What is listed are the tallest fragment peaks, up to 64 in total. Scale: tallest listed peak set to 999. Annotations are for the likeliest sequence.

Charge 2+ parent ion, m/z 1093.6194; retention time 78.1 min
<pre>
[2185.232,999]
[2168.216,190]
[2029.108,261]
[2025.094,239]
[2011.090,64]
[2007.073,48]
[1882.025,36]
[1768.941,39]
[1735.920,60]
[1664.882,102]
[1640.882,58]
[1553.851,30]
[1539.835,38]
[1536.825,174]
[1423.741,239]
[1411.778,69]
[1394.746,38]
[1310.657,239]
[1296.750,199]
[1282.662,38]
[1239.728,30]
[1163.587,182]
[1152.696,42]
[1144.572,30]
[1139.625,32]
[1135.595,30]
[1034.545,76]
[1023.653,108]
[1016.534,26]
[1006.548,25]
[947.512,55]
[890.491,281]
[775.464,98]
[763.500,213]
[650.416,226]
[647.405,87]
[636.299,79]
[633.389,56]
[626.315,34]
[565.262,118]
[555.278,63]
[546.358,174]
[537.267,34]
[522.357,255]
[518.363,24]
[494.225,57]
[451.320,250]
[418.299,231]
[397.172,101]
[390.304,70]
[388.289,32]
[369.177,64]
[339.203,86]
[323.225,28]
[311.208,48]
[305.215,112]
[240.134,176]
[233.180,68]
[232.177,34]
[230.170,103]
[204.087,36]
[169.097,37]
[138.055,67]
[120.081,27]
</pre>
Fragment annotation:
mz,ion
451.320,y1+
522.357,y2+
650.416,y3+
763.500,y4+
1023.653,y6+
1152.696,y7+
1239.728,y8+
1296.750,y9+
1411.778,y10+
1539.835,y11+
1640.882,y12+
1768.941,y13+
418.299,b1+
546.358,b2+
647.405,b3+
775.464,b4+
890.491,b5+
947.512,b6+
1034.545,b7+
1163.587,b8+
1310.657,b9+
1423.741,b10+
1536.825,b11+
1664.882,b12+
1735.920,b13+
633.389,y3-NH3+
1394.746,y10-NH3+
1016.534,b7-H2O+
390.304,a1+
518.363,a2+
1006.548,a7+
1135.595,a8+
1282.662,a9+
120.081,Imm-F
305.215,whole tag
Likeliest peptide: [TMTpro]-LQTQDGSEFLLQAK[TMTpro] (prob. 99%)
Modifications: a TMTpro tag on the N-terminus and a TMTpro tag on K14
Molecular formula: C85[13C]14H162N20[15N]4O30
Mass error: +0.1 ppm
Cleavages seen: 13 of 13
Order taken from the database: none

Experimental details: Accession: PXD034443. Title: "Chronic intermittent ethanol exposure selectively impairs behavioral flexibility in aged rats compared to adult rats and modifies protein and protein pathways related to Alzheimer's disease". Organism of origin: Rattus norvegicus. Sample details: material: hippocampus; time: aged (70 weeks old at start); tmt mix: ethanol gavage and water gavage rats; fraction: 4. Cleaved with trypsin. Instrument of acquisition: Q Exactive HF.